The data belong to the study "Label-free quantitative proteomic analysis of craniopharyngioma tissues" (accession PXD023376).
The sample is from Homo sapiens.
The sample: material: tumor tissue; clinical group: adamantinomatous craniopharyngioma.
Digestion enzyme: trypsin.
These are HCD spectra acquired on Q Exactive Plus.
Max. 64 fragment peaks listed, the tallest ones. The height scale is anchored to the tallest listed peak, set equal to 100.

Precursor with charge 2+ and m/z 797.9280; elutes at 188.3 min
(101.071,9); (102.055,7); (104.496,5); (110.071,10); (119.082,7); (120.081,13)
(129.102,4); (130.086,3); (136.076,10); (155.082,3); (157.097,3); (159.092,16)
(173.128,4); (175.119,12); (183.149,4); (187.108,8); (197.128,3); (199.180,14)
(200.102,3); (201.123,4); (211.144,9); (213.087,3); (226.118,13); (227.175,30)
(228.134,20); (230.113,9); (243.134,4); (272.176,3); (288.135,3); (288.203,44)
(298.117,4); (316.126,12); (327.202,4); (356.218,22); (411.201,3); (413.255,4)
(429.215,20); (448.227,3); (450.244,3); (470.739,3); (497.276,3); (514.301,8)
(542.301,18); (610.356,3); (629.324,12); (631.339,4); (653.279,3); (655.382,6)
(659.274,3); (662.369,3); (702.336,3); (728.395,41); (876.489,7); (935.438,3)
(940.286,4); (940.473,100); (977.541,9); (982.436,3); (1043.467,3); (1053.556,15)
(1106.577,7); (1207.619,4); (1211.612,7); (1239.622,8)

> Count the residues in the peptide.
13 residues.

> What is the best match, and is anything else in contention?
1. LLEWLPDVPEDIR, very high, 99%

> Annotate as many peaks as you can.
102.055 is immonium E, 159.092 is immonium W, 175.119 is y1, 183.149 is internal LP-CO, 197.128 is internal VP, 199.180 is a2, 211.144 is internal LP, 213.087 is internal PD, 227.175 is b2, 243.134 is internal LE, 288.135 is internal EW-CO, 288.203 is y2, 298.117 is internal EW-H2O, 316.126 is internal EW, 356.218 is b3, 411.201 is internal LEW-H2O, 429.215 is internal LEW, 470.739 is y8++, 514.301 is a4, 542.301 is b4, 629.324 is y5, 653.279 is internal PDVPED, 655.382 is b5, 728.395 is y6, 940.473 is y8, 1053.556 is y9